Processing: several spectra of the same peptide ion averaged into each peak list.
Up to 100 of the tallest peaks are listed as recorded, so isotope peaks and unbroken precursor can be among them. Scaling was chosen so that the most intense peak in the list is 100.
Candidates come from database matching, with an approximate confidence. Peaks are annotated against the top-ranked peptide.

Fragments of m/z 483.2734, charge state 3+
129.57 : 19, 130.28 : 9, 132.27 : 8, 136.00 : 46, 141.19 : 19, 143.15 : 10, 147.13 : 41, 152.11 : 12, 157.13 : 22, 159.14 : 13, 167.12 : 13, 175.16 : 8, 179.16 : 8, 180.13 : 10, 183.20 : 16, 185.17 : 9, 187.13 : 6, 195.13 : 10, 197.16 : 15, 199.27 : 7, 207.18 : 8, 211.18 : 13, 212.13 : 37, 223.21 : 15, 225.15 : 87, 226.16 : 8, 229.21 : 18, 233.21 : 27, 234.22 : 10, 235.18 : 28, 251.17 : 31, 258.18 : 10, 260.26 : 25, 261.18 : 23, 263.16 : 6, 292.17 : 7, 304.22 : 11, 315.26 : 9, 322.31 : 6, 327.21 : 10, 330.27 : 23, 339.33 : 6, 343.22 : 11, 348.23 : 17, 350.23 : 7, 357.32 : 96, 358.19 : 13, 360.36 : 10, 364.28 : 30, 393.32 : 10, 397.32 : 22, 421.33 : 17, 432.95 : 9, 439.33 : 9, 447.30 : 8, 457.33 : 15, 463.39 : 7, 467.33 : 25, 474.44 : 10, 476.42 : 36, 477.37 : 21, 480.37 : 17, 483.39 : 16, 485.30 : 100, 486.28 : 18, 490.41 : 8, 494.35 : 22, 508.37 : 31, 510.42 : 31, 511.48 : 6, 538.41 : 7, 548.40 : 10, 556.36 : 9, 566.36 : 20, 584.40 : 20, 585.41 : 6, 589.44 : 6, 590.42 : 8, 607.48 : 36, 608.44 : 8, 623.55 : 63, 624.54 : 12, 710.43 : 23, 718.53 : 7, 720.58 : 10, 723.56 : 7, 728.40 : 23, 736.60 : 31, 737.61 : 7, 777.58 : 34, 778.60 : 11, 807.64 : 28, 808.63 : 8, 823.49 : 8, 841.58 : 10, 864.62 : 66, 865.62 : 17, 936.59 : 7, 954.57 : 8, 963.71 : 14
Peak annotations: 147.13 (y1), 260.26 (y2), 357.32 (y3), 179.16 (y3^2), 494.35 (y4), 607.48 (y5), 720.58 (y6), 777.58 (y7), 864.62 (y8), 432.95 (y8^2), 963.71 (y9), 225.15 (b2), 322.31 (b3), 485.30 (b4), 584.40 (b5), 728.40 (b7), 841.58 (b8), 421.33 (b8^2), 954.57 (b9), 339.33 (y3-H2O), 476.42 (y4-H2O), 589.44 (y5-H2O), 590.42 (y5-NH3), 207.18 (b2-H2O), 566.36 (b5-H2O), 710.43 (b7-H2O), 823.49 (b8-H2O), 936.59 (b9-H2O), 197.16 (a2), 556.36 (a5), 304.22 (b3-H2O or y5^2), 136.00 (Imm-Y), 358.19 (y3+i), 486.28 (b4+i), 585.41 (b5+i), 608.44 (y5+i), 778.60 (y7+i), 865.62 (y8+i)
Top hit: HSPYVSGILHPLK (prob. 99%)
Chemical formula: C68H106N18O17; Calculated monoisotopic mass: 1446.7983 Da; Explained intensity: 49%; Bond coverage: 11 of 12; Stretches of unproven order: H1-S2

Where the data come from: The sample analysed here came from Zea mays. Acquired with HCD fragmentation. MS2 resolution: low (0.5 m/z tolerance).